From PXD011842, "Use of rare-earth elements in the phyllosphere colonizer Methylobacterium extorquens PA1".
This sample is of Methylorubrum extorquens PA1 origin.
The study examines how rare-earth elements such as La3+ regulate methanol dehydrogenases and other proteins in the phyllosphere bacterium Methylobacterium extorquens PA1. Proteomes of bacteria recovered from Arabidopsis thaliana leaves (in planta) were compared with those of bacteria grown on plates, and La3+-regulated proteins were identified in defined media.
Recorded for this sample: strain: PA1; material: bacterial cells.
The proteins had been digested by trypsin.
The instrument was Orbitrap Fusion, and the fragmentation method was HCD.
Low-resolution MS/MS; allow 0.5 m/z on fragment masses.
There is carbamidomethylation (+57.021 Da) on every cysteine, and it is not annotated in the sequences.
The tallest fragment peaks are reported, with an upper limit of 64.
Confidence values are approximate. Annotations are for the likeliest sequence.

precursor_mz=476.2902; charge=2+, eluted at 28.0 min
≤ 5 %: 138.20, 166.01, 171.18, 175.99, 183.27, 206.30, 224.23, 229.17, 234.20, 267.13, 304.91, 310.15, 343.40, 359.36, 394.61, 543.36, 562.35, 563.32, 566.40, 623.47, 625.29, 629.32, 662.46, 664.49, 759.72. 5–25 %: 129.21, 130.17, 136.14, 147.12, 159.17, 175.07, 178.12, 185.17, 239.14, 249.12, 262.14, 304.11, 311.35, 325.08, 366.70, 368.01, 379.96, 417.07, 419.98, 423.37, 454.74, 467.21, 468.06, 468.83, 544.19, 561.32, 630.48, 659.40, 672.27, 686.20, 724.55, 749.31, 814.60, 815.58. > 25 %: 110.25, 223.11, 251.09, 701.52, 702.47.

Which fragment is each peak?
y1 +R at 175.07 | y3 +LA at 359.36 | y5 +AL at 543.36 | y6 +S at 630.48 | y7 +A at 701.52 | y8 +L at 814.60 | b2 +HL at 251.09 | y2-NH3 at 229.17 | b3-H2O at 304.11 | a2 at 223.11 | parent-H2O^2 at 467.21 | y7+i at 702.47 | y8+i at 815.58

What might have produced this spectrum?
1) HLASALLAR, 99%

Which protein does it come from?
Nucleoside-diphosphate-sugar epimerase (BK022_22395, A0A1S1P1E0), residues 17 to 25; the same sequence is also encoded elsewhere (other genes: 2).

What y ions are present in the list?
y1, y3, y5, y6, y7 and y8.

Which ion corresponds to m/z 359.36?
The annotation at m/z 359.36 is y3, which stands for the last 3 residues (LAR), charge 1+.